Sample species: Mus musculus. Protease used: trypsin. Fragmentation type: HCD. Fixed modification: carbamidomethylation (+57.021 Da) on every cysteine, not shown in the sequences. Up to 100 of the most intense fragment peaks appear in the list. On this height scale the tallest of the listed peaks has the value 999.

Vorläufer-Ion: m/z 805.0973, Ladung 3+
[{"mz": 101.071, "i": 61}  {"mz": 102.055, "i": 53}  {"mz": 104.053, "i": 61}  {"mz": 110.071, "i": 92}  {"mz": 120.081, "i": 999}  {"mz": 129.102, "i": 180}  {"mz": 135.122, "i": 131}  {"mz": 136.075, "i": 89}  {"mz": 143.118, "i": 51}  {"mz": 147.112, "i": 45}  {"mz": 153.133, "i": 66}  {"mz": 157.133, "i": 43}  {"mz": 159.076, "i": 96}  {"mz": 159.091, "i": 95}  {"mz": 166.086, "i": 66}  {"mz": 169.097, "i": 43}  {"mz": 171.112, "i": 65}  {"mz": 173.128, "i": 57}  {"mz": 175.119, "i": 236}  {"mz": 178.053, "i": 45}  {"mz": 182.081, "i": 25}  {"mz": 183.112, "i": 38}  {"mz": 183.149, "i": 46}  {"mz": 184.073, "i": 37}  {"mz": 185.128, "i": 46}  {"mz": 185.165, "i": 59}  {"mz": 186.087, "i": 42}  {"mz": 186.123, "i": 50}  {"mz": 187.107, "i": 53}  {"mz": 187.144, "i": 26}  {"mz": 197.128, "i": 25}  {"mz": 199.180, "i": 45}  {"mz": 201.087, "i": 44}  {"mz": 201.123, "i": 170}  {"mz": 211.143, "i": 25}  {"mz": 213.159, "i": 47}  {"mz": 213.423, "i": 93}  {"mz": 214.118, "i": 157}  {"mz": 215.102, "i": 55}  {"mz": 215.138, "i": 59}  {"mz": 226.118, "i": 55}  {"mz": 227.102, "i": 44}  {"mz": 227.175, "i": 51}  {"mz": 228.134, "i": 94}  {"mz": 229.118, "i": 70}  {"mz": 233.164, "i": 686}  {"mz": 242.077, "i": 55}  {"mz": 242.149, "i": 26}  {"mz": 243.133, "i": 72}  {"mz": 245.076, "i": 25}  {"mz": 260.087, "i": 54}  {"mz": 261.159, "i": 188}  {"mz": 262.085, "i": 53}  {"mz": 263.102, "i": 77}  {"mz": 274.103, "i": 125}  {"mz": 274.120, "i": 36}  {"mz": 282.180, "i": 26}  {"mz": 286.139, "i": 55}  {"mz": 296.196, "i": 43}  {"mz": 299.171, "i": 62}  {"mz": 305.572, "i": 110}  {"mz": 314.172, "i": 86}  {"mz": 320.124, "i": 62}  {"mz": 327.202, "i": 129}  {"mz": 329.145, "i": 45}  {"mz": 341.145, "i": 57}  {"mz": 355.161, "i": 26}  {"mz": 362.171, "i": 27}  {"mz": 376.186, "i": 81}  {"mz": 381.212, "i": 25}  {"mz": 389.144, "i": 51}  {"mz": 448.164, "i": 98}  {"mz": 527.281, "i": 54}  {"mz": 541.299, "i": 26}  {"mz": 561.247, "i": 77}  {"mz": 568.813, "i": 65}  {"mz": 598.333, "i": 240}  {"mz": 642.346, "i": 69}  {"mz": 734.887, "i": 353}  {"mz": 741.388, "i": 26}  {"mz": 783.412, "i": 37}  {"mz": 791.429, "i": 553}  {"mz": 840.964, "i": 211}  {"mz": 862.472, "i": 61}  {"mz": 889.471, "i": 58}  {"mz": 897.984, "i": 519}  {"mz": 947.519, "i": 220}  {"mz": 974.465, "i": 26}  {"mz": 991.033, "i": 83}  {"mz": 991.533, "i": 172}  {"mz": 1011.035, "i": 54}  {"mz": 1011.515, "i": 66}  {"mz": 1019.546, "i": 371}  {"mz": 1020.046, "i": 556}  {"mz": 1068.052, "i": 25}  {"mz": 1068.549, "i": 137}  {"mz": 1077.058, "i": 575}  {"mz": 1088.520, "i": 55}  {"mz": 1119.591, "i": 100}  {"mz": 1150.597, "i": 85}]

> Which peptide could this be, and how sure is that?
LFDGSVNVLGQFPAVRDFLYR [very high, 99%]

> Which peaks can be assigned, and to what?
101.07 [Imm-Q]; 120.08 [Imm-F]; 136.08 [Imm-Y]; 143.12 [internal LG-CO]; 169.10 [internal PA]; 171.11 [internal LG]; 175.12 [y1]; 185.17 [internal VL-CO]; 186.09 [internal GQ]; 186.12 [internal VN-CO]; 187.11 [internal SV]; 213.16 [internal VL]; 214.12 [internal VN]; 233.16 [a2]; 242.08 [internal DGS-H2O]; 260.09 [internal DGS]; 261.16 [b2]; 263.10 [internal FD]; 299.17 [internal LGQ]; 320.12 [internal FDG]; 327.20 [internal NVL]; 376.19 [b3]; 568.81 [y9^2+]; 598.33 [y4]; 642.35 [y10^2+]; 734.89 [y12^2+]; 791.43 [y13^2+]; 840.96 [y14^2+]; 889.47 [y15-NH3^2+]; 897.98 [y15^2+]; 947.52 [y16^2+]; 991.03 [y17^2+]; 991.53 [y17^2+ isotope]; 1011.04 [y18-NH3^2+]; 1019.55 [y18^2+]; 1020.05 [y18^2+ isotope]; 1068.05 [y19-H2O^2+]; 1068.55 [y19-NH3^2+]; 1077.06 [y19^2+]; 1119.59 [y9-NH3]; 1150.60 [y20^2+]

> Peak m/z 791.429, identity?
At m/z 791.429 the ion is y13^2+, which denotes the last 13 residues (LGQFPAVRDFLYR), charge 2+.